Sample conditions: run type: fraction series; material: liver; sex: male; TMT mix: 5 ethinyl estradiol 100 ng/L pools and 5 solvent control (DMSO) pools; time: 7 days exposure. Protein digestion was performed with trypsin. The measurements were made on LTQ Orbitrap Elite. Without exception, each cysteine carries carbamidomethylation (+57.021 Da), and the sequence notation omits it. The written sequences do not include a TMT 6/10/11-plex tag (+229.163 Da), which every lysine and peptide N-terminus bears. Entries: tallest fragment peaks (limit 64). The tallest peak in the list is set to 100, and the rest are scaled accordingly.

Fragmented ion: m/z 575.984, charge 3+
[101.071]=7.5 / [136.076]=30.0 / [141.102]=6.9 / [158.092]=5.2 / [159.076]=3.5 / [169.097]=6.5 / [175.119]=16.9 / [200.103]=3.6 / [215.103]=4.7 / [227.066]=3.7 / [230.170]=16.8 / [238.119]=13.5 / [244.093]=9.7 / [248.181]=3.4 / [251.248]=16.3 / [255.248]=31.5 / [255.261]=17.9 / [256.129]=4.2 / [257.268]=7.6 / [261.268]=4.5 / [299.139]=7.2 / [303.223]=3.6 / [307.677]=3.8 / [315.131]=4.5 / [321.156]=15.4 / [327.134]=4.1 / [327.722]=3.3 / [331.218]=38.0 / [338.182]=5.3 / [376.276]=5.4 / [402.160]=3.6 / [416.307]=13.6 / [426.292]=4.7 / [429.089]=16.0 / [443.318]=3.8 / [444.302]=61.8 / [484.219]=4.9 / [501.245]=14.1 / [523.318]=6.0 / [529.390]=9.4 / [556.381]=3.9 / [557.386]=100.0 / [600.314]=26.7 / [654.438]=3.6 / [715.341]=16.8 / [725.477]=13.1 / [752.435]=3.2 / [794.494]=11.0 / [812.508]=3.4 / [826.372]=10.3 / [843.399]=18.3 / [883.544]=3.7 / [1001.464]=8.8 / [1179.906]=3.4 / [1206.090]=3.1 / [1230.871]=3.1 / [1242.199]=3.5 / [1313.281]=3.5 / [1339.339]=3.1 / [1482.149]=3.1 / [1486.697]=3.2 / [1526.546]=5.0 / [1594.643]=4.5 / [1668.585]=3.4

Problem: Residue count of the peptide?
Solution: 13 residues.

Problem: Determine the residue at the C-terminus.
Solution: Arginine, written R.

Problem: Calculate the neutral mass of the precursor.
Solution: By the relation M = (m/z − 1.00728) × 3, M is 1724.930 Da.

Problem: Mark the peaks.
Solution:
m/z 101.071: immonium Q
m/z 136.076: immonium Y
m/z 141.102: internal PA-CO
m/z 158.092: y1-NH3+
m/z 159.076: internal AS
m/z 169.097: internal PA
m/z 175.119: y1+
m/z 200.103: internal AQ
m/z 215.103: internal DV
m/z 230.170: cleaved tag
m/z 238.119: internal PAS-H2O
m/z 244.093: internal QD
m/z 256.129: internal PAS
m/z 299.139: internal YY-CO
m/z 303.223: a1+
m/z 315.131: internal AQD
m/z 321.156: y2-NH3+
m/z 327.134: internal YY
m/z 331.218: b1+
m/z 338.182: y2+
m/z 402.160: internal SAQD
m/z 416.307: a2+
m/z 426.292: b2-H2O+
m/z 444.302: b2+
m/z 484.219: y3-NH3+
m/z 501.245: y3+
m/z 529.390: a3+
m/z 557.386: b3+
m/z 600.314: y4+
m/z 654.438: b4+
m/z 715.341: y5+
m/z 725.477: b5+
m/z 794.494: b6-H2O+
m/z 812.508: b6+
m/z 826.372: y6-NH3+
m/z 843.399: y6+
m/z 883.544: b7+
m/z 1001.464: y8+

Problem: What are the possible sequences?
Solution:
- TILPASAQDVYYR, 99%